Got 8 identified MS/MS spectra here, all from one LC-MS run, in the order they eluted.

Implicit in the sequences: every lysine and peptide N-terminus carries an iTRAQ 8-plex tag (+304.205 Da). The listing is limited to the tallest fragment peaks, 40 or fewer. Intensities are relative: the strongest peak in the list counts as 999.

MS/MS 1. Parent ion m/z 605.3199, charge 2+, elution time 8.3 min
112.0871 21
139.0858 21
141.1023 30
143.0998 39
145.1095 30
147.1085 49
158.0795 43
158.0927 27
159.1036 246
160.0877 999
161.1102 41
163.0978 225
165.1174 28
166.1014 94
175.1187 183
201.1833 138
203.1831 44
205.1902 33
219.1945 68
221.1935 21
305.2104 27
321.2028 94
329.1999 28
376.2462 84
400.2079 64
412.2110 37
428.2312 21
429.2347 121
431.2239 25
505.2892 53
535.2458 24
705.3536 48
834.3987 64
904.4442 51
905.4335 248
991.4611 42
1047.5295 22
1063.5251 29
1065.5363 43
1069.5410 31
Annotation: {"175.1187": "y1 +R", "535.2458": "y5", "705.3536": "y7 +VA", "834.3987": "y8 +E", "376.2462": "b1 +A", "505.2892": "b2 +E", "158.0927": "y1-NH3", "112.0871": "immonium R-NH3", "305.2104": "cleaved tag"}
Proposed peptide: AEVASGSER (confidence 90%)
From protein: Adenylate kinase isoenzyme 1 (AK1, A0A3Q1HW42); Location: 45-53; Observed mass: 1208.625 Da

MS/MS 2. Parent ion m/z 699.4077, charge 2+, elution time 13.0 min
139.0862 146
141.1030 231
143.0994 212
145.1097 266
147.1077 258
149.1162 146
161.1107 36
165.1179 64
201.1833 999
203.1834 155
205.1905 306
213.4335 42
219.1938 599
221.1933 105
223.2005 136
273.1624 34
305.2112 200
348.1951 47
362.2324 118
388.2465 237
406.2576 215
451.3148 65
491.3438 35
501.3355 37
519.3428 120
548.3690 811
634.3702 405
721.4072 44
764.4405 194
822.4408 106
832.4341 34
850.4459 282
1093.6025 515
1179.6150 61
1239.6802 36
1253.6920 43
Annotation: {"451.3148": "y1 +K", "548.3690": "y2 +P", "764.4405": "y4 +SE", "406.2576": "b1 +T", "519.3428": "b2 +L", "634.3702": "b3 +D", "721.4072": "b4 +S", "850.4459": "b5 +E", "501.3355": "b2-H2O", "832.4341": "b5-H2O", "491.3438": "a2", "305.2112": "cleaved tag"}
Proposed peptide: TLDSEPK (confidence 99%)
Observed mass: 1396.801 Da

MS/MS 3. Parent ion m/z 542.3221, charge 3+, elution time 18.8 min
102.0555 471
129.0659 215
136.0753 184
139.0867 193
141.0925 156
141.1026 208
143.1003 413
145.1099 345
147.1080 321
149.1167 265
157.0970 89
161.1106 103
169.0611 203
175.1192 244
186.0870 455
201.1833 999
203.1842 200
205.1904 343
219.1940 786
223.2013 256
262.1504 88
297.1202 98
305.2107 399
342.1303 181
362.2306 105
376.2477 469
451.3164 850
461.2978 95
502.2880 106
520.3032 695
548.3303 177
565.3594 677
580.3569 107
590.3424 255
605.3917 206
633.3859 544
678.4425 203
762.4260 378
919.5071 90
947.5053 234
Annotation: {"451.3164": "y1 +K", "565.3594": "y2 +N", "678.4425": "y3 +L", "376.2477": "b1 +A", "520.3032": "b3 +SG", "633.3859": "b4 +L", "762.4260": "b5 +E", "947.5053": "b7 +GQ", "548.3303": "y2-NH3", "502.2880": "b3-H2O", "605.3917": "a4", "919.5071": "a7", "102.0555": "immonium E", "305.2107": "cleaved tag"}
Proposed peptide: ASGLEGQLNK (confidence 99%)
From protein: Lamin B2 (A0A3Q1FU67); Location: 134-143; Observed mass: 1623.944 Da

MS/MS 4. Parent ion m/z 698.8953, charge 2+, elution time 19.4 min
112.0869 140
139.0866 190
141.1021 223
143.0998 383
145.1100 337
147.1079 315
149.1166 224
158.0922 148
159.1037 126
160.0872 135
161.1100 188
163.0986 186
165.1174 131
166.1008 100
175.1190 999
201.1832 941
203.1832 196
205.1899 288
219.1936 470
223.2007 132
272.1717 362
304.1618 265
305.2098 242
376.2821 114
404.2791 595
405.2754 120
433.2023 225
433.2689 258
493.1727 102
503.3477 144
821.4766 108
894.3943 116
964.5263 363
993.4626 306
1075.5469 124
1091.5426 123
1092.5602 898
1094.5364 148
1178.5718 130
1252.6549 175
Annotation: {"175.1190": "y1 +R", "964.5263": "y9", "433.2689": "b1 +Q", "821.4766": "b5", "158.0922": "y1-NH3", "405.2754": "a1", "112.0869": "immonium R-NH3", "305.2098": "cleaved tag"}
Proposed peptide: QGAFLVNTSR (confidence 90%)
Observed mass: 1395.776 Da

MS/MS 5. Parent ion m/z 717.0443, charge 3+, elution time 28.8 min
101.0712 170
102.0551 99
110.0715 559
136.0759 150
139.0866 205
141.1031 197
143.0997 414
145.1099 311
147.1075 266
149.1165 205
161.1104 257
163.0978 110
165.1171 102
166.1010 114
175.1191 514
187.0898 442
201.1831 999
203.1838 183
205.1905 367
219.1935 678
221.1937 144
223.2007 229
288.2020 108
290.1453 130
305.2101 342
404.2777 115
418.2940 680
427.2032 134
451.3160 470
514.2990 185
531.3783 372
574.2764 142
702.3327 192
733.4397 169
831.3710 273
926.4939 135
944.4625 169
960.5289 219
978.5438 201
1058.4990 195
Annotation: {"175.1191": "y1 +R", "290.1453": "y2 +D", "427.2032": "y3 +H", "574.2764": "y4 +F", "702.3327": "y5 +Q", "831.3710": "y6 +E", "944.4625": "y7 +L", "1058.4990": "y8 +N", "418.2940": "b1 +L", "531.3783": "b2 +I", "733.4397": "b4 +SD", "978.5438": "b7 +TGS", "960.5289": "b7-H2O", "101.0712": "immonium Q", "102.0551": "immonium E", "110.0715": "immonium H", "305.2101": "cleaved tag"}
Proposed peptide: LISDTGSLNLEQFHDR (confidence 99%)
From protein: Calmegin (A0A3Q1FZ84); Location: 204-219; Observed mass: 2148.111 Da

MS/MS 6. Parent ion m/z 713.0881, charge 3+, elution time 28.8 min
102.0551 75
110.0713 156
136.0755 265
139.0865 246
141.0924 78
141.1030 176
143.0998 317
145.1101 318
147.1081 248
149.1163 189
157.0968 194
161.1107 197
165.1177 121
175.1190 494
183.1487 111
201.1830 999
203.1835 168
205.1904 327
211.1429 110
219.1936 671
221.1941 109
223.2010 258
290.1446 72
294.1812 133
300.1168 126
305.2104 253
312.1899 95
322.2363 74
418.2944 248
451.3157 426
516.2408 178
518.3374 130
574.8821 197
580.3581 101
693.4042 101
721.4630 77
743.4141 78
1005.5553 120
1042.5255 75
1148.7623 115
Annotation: {"175.1190": "y1 +R", "290.1446": "y2 +D", "516.2408": "y4 +PE", "1005.5553": "y6 +GK", "418.2944": "b1 +L", "693.4042": "b4 +SST", "102.0551": "immonium E", "305.2104": "cleaved tag"}
Proposed peptide: LSSTIAAALGKPEDR (confidence 90%)
From protein: D-dopachrome decarboxylase (A0A3Q1FPP7); Location: 59-73; Observed mass: 2136.242 Da

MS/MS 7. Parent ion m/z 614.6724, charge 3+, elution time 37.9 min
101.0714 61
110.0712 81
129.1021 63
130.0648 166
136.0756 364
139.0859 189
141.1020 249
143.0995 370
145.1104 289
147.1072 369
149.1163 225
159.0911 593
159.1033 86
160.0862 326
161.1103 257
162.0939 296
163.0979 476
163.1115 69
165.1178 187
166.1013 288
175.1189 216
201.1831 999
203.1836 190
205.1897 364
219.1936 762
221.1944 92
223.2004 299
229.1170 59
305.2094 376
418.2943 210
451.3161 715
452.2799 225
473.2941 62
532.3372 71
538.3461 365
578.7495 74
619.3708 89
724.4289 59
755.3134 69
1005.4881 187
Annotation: {"451.3161": "y1 +K", "538.3461": "y2 +S", "724.4289": "y3 +W", "452.2799": "b1 +F", "1005.4881": "b5", "136.0756": "immonium Y", "159.0911": "immonium W", "305.2094": "cleaved tag"}
Proposed peptide: FYFENLWSK (confidence 99%)
Observed mass: 1840.995 Da

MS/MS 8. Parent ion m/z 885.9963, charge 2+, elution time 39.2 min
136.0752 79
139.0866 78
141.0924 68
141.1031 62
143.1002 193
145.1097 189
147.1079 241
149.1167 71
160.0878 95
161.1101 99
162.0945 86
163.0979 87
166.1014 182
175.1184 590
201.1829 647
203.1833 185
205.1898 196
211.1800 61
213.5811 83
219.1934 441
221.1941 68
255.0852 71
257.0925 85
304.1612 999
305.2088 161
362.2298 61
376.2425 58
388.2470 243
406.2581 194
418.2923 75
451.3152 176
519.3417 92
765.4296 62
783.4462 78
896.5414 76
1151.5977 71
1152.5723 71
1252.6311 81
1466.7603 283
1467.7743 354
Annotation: {"175.1184": "y1 +R", "304.1612": "y2 +E", "1151.5977": "y9", "1252.6311": "y10 +T", "406.2581": "b1 +T", "519.3417": "b2 +L", "783.4462": "b4 +TY", "896.5414": "b5 +I", "765.4296": "b4-H2O", "136.0752": "immonium Y", "305.2088": "cleaved tag"}
Proposed peptide: TLTYIITELDER (confidence 99%)
From protein: V-type proton ATPase subunit D (A0A3Q1G6C8); Location: 183-194; Observed mass: 1769.978 Da

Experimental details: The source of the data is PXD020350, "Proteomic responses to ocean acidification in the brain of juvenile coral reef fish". Sample species: Acanthochromis polyacanthus. Sample details: material: whole brain; time: juvenile, 5 weeks old; extract: protein, tryptic peptides, SCX fractionated; mixed channels: control and elevated CO2 (short-term, long-term, inter-generational) for sensitive and tolerant parental phenotypes. Protease used: trypsin. For these measurements the instrument was Q Exactive HF.